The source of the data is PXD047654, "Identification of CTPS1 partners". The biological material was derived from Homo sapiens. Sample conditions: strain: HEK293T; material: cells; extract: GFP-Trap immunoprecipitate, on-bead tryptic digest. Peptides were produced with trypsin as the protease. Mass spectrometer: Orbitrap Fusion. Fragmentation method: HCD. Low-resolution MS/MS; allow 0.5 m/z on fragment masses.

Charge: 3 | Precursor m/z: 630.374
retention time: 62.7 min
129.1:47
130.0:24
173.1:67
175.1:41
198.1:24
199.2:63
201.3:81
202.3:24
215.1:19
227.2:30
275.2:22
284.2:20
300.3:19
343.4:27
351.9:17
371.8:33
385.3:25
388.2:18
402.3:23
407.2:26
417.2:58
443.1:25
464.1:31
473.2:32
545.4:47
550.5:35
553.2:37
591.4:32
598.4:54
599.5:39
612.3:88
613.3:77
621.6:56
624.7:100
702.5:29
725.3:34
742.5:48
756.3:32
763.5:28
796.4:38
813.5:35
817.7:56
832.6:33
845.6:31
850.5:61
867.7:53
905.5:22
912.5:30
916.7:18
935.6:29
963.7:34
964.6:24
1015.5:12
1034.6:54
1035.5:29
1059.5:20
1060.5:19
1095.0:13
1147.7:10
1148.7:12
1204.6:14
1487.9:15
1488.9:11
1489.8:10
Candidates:
  RVPLSPLSLLAGPADARR 99%
Chemical formula: C83H145N27O23
Share of listed intensity explained: 36%
Protein: CREB-regulated transcription coactivator 2 (CRTC2, Q53ET0)
Neutral mass: 1888.100 Da
Order not fixed by the main ion series: R1-V2, P3-L7, P13-D15, A16-R17
Fragment ions: 175.1 -> y1, 402.3 -> y3, 343.4 -> y6^2+, 742.5 -> y7, 371.8 -> y7^2+, 813.5 -> y8, 407.2 -> y8^2+, 464.1 -> y9^2+, 817.7 -> y16^2+, 545.4 -> y16^3+, 763.5 -> b7, 850.5 -> b8, 963.7 -> b9, 1147.7 -> b11, 1487.9 -> b15, 385.3 -> y3-NH3, 796.4 -> y8-NH3, 832.6 -> b8-H2O, 129.1 -> a1 or b2^2+, 624.7 -> p-H2O^3+, 964.6 -> b9 13C, 1488.9 -> b15 13C